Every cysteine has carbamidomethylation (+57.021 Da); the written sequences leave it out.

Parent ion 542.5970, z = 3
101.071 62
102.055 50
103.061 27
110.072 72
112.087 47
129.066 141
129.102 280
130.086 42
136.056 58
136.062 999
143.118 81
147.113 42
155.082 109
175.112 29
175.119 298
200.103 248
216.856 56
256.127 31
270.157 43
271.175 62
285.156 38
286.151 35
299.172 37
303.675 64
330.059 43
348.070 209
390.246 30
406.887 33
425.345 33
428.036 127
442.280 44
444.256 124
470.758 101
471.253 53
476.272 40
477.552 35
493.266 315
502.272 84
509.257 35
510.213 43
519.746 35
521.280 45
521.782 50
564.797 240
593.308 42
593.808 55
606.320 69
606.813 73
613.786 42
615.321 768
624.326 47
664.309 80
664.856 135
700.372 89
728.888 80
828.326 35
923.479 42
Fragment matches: 175.12 (y1); 390.25 (y3); 519.75 (y8²⁺); 613.79 (y10²⁺); 664.31 (y11²⁺); 129.07 (b2); 200.10 (b3); 299.17 (b4); 470.76 (y8-H3PO4²⁺); 521.28 (y9-H3PO4²⁺); 564.80 (y10-H3PO4²⁺); 615.32 (y11-H3PO4²⁺); 664.86 (y12-H3PO4²⁺); 700.37 (y13-H3PO4²⁺); 728.89 (y14-H3PO4²⁺); 101.07 (a2); 271.18 (a4); 112.09 (imm. R-NH3); 471.25 (y8-H3PO4²⁺ iso1); 521.78 (y9-H3PO4²⁺ iso1)
Candidates, best first:
1. AGAVTSTPNRNS(ph)SKR: favoured
2. AGAVTSTPNRNSS(ph)KR: outside chance
3. AGAVTST(ph)PNRNSSKR: outside chance
Too few site-determining ions to place the modification firmly.
Protein: Protein phosphatase 1H (PPM1H, Q9ULR3) | Protein positions: 107-121 | Taxon: Homo sapiens

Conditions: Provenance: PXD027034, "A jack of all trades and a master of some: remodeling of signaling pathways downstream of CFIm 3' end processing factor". This one is from Homo sapiens. Sample details: material: cultured cells (cell line). Recorded on Q Exactive HF.